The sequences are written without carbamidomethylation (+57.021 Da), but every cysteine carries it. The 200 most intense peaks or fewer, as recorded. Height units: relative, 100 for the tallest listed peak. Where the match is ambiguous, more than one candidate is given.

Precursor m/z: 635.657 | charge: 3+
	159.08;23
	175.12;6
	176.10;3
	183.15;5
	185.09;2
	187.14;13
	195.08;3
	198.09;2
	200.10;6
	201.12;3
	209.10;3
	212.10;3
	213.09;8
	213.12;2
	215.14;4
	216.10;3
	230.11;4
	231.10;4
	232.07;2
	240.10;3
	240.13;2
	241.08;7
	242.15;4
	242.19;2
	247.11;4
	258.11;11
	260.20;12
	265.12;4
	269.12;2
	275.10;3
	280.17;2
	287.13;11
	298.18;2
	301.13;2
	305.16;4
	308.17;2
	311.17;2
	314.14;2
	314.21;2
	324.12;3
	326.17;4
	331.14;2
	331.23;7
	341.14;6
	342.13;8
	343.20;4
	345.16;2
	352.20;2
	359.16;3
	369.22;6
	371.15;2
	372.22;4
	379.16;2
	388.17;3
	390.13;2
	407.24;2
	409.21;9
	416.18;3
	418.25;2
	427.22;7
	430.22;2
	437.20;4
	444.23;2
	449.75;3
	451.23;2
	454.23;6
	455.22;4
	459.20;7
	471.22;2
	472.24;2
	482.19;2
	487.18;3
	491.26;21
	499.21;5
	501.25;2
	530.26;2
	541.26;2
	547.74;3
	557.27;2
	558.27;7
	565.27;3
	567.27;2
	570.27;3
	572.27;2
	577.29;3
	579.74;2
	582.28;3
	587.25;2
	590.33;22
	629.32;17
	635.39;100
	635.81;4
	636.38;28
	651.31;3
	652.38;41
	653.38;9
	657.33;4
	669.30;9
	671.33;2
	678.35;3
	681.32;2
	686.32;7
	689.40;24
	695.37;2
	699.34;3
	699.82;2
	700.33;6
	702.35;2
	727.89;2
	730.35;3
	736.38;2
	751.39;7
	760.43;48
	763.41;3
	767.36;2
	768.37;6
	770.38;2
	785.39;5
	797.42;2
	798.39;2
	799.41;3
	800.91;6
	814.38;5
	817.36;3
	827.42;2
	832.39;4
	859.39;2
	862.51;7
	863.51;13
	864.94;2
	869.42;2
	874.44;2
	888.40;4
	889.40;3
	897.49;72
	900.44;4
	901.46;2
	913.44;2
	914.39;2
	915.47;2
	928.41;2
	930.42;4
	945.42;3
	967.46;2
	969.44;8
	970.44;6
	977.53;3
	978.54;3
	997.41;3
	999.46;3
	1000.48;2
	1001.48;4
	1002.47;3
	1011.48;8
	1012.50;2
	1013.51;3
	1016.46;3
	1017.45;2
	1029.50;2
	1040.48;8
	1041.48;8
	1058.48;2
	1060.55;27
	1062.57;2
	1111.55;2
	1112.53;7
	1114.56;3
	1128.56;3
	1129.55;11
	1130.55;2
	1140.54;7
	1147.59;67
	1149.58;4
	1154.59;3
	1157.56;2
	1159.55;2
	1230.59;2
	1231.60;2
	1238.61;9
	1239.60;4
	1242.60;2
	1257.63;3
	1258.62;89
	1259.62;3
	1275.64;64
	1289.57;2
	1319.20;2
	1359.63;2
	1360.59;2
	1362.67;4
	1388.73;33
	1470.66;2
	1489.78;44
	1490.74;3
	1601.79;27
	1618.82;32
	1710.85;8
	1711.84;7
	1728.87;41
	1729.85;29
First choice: SAQETIQSYHAVVCALK
Estimated confidence: near certain
PTMs: only the fixed ones
Calculated mass: 1903.9462 Da
Matched intensity: 56%
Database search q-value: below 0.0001
Order not fixed by the main ion series: S1-A2, L16-K17
Identified fragments: b2 = 159.08 | internal TI-CO = 187.14 | internal QS-H2O = 198.09 | internal AQ = 200.10 | internal HA = 209.10 | internal ET-H2O = 213.09 | internal TI = 215.14 | internal QS = 216.10 | internal QE-CO = 230.11 | internal ET = 231.10 | internal CA = 232.07 | internal QE-H2O = 240.10 | internal IQ = 242.15 | y2-H2O = 242.19 | internal QE = 258.11 | y2 = 260.20 | b3-H2O = 269.12 | b3 = 287.13 | internal YH = 301.13 | y3-NH3 = 314.21 | internal VCA = 331.14 | y3 = 331.23 | internal QET-H2O = 341.14 | internal TIQ = 343.20 | internal CAL = 345.16 | internal QET = 359.16 | internal QSY = 379.16 | internal HAVV = 407.24 | b4 = 416.18 | internal SYHA = 459.20 | internal QETI = 472.24 | y4 = 491.26 | b5-H2O = 499.21 | y5 = 590.33 | y11-H2O(2+) = 629.32 | y6 = 689.40 | b13-NH3(2+) = 699.34 | y13-H2O(2+) = 736.38 | y7 = 760.43 | y14-H2O(2+) = 800.91 | b15-H2O(2+) = 814.38 | y15-H2O(2+) = 864.94 | y8 = 897.49 | y9 = 1060.55 | y10 = 1147.59 | y11-H2O = 1257.63 | y11-NH3 = 1258.62 | y11-NH3 iso1 = 1259.62 | y11 = 1275.64 | y12 = 1388.73 | y13 = 1489.78 | y14-NH3 = 1601.79 | y14 = 1618.82 | y15-H2O = 1728.87 | y15-NH3 = 1729.85

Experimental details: The sample: organism: Cuerna striata; material: spermatostyles (pooled from several males); extract: SDS-PAGE gel slice, in-gel tryptic digest; fraction: gel slice 2. Proteins were proteolysed with trypsin. Spectra from Orbitrap Fusion Lumos.